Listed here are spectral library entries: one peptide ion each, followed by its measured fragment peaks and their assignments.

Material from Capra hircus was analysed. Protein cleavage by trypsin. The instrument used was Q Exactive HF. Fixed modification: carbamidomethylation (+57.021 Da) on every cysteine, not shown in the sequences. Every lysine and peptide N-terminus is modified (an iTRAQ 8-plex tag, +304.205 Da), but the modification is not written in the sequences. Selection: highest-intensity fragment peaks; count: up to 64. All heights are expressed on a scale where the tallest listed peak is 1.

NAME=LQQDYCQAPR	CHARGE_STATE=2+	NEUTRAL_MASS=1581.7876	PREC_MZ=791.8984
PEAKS
101.071 (0.17) (imm. Q)
112.087 (0.13) (imm. R-NH3)
133.043 (0.14) (imm. C(cam))
136.076 (0.20) (imm. Y)
141.092 (0.08)
143.103 (0.33)
145.101 (0.25)
147.109 (0.09)
155.081 (0.12)
158.093 (0.16) (y1-NH3)
163.111 (0.20)
171.059 (0.09)
171.077 (0.20)
175.120 (0.25) (y1)
201.178 (0.50)
203.183 (0.10)
205.191 (0.12)
217.136 (0.08)
219.191 (0.16)
227.432 (0.20)
254.158 (0.09)
255.146 (0.48) (y2-NH3)
261.909 (0.09)
272.172 (0.40) (y2)
304.224 (0.13)
305.208 (0.18)
328.169 (0.21)
343.210 (0.15) (y3)
355.126 (0.15)
362.228 (0.11)
390.298 (0.18) (a1)
418.292 (0.46) (b1)
438.520 (0.09)
471.267 (0.17) (y4)
518.194 (0.09)
546.349 (0.19) (b2)
631.291 (0.14) (y5)
674.409 (0.08) (b3)
789.438 (0.36) (b4)
794.361 (0.91) (y6)
804.332 (0.08)
909.409 (0.17)
1037.447 (0.42) (y8)
1148.468 (0.11) (y9-NH3)
1165.507 (0.43) (y9)
1278.584 (1.00)
1440.692 (0.41)
Est. probability: 99%

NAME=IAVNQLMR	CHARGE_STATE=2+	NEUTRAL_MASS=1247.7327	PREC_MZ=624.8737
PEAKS
101.072 (0.15) (imm. Q)
104.053 (0.15) (imm. M)
105.087 (0.31)
110.071 (0.89)
112.087 (0.09) (imm. R-NH3)
126.934 (0.08)
136.076 (0.17)
139.087 (0.11)
141.103 (0.14)
143.102 (0.10)
145.101 (0.28)
147.109 (0.30)
153.108 (0.10)
158.094 (0.11) (y1-NH3)
159.091 (0.17)
163.111 (0.30)
171.527 (0.15)
175.119 (0.65) (y1)
185.129 (0.13)
191.106 (0.59)
201.181 (0.51)
203.185 (0.24)
205.190 (0.19)
219.190 (0.30)
226.119 (0.34)
227.432 (0.29)
243.109 (0.24)
285.155 (0.11) (int(AVN))
302.186 (0.09)
304.222 (0.10)
305.207 (0.16)
342.176 (0.10) (int(VNQ))
362.227 (0.27)
390.218 (0.09)
413.211 (0.10) (int(AVNQ))
418.294 (0.35) (b1)
419.244 (0.10) (y3)
433.300 (0.10)
461.296 (0.40)
489.332 (0.31) (b2)
547.298 (0.10) (y4)
560.408 (0.09) (a3)
588.409 (0.10) (b3)
661.343 (0.14) (y5)
668.405 (0.14)
702.441 (0.10) (b4)
760.412 (0.20) (y6)
785.439 (0.13)
830.492 (0.19) (b5)
831.445 (0.73) (y7)
839.507 (0.12)
841.432 (0.15)
944.533 (1.00)
1030.560 (0.11)
1088.600 (0.11)
1100.630 (0.14)
1102.641 (0.29)
1106.639 (0.31)
1108.651 (0.11)
Est. probability: 99%

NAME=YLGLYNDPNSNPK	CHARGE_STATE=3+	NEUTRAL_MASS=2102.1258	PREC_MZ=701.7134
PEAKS
101.071 (0.18)
110.071 (0.15)
136.076 (0.67) (imm. Y)
139.087 (0.11)
141.091 (0.17)
141.103 (0.09)
143.107 (0.10)
145.100 (0.24)
147.109 (0.29)
163.112 (0.11)
167.081 (0.13)
175.119 (0.17)
184.109 (0.08)
186.087 (0.09)
195.077 (0.08)
197.128 (0.11)
201.182 (0.46)
202.082 (0.10)
203.184 (0.28)
205.191 (0.08)
212.103 (0.32)
215.140 (0.08)
219.192 (0.45)
221.194 (0.25)
223.201 (0.08)
254.150 (0.08)
268.130 (0.10)
274.687 (0.28) (y2++)
281.124 (0.09) (int(PNS-H2O))
282.144 (0.12)
299.134 (0.11) (int(PNS))
305.208 (0.25) (tag ion)
309.676 (0.13)
314.682 (0.28)
323.220 (0.44)
362.229 (0.12)
393.141 (0.08)
405.273 (0.08)
433.266 (0.14)
440.277 (0.20) (a1)
451.315 (0.42) (y1)
468.272 (0.64) (b1)
478.268 (0.10)
489.287 (0.08)
490.287 (0.08)
548.367 (1.00) (y2)
553.362 (0.08) (a2)
561.324 (0.16)
574.375 (0.11)
581.358 (0.22) (b2)
602.374 (0.15)
618.346 (0.41)
638.377 (0.71) (b3)
723.467 (0.19) (a4)
739.889 (0.26)
749.440 (0.10) (y4)
751.461 (0.50) (b4)
804.383 (0.21)
869.473 (0.16)
914.523 (0.12) (b5)
1028.566 (0.10) (b6)
1124.603 (0.09)
1143.597 (0.23) (b7)
1156.557 (0.15)
Est. probability: 99%

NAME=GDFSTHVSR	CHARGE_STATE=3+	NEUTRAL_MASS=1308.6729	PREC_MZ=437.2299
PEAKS
103.084 (0.06)
110.071 (1.00) (imm. H)
127.087 (0.11)
132.069 (0.06)
136.077 (0.08)
145.100 (0.11)
147.109 (0.16)
149.116 (0.11)
153.108 (0.66)
155.082 (0.12)
157.096 (0.10)
158.093 (0.10) (y1-NH3)
159.105 (0.08)
163.097 (0.13)
163.112 (0.25)
165.118 (0.11)
171.234 (0.07)
175.120 (0.53) (y1)
201.182 (0.38)
202.724 (0.07)
203.184 (0.14)
205.190 (0.12)
209.140 (0.15)
219.192 (0.22)
221.196 (0.11)
223.201 (0.08)
227.410 (0.11)
227.436 (0.14)
237.135 (0.07)
239.116 (0.11)
245.123 (0.07) (y2-NH3)
249.643 (0.22) (y4++)
255.147 (0.06)
262.153 (0.17) (y2)
305.209 (0.10)
323.220 (0.25)
361.219 (0.22) (y3)
362.230 (0.22) (b1)
392.238 (0.12)
411.237 (0.16)
420.933 (0.06)
427.779 (0.18)
428.262 (0.19)
441.778 (0.15)
451.316 (0.10)
472.875 (0.07)
476.258 (0.07)
477.258 (0.59) (b2)
494.296 (0.08)
498.279 (0.18) (y4)
503.303 (0.07)
575.348 (0.08)
599.328 (0.10) (y5)
606.251 (0.07)
624.319 (0.09)
686.361 (0.11) (y6)
711.347 (0.08)
1005.578 (0.07)
Est. probability: 99%

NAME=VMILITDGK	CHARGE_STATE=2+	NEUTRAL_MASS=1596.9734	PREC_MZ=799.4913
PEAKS
103.089 (0.03)
104.053 (0.03) (imm. M)
110.071 (0.07)
129.102 (0.02)
136.076 (0.05)
139.087 (0.07)
141.092 (0.27)
141.106 (0.03)
143.110 (0.11)
145.100 (0.23)
147.110 (0.38)
149.117 (0.05)
157.097 (0.03)
159.105 (0.12)
163.111 (0.09)
165.118 (0.03)
175.119 (0.05)
186.104 (0.03)
190.152 (0.03)
199.180 (0.04)
201.183 (0.40)
203.184 (0.45)
205.190 (0.11)
217.138 (0.04) (int(MI-CO))
219.193 (0.27)
221.194 (0.25)
223.201 (0.08)
227.415 (0.14)
231.119 (0.06)
245.132 (0.05) (int(MI))
288.146 (0.03)
304.224 (0.10)
305.208 (0.28)
315.129 (0.04)
344.199 (0.05)
358.217 (0.08) (int(MIL))
376.286 (0.15) (a1)
403.274 (0.04)
404.277 (1.00) (b1)
430.216 (0.03)
451.316 (0.11) (y1)
486.212 (0.04)
507.324 (0.11) (a2)
508.335 (0.43) (y2)
535.317 (0.73) (b2)
617.303 (0.03)
620.404 (0.12) (a3)
623.365 (0.09) (y3)
647.416 (0.04)
648.403 (0.50) (b3)
688.743 (0.03)
724.410 (0.19) (y4)
733.490 (0.03) (a4)
761.484 (0.38) (b4)
837.490 (0.12) (y5)
874.576 (0.08) (b5)
950.582 (0.08) (y6)
975.620 (0.03) (b6)
1063.660 (0.05) (y7)
1090.649 (0.05) (b7)
1194.707 (0.06) (y8)
1293.768 (0.15)
1437.856 (0.02)
1541.626 (0.03)
Est. probability: 99%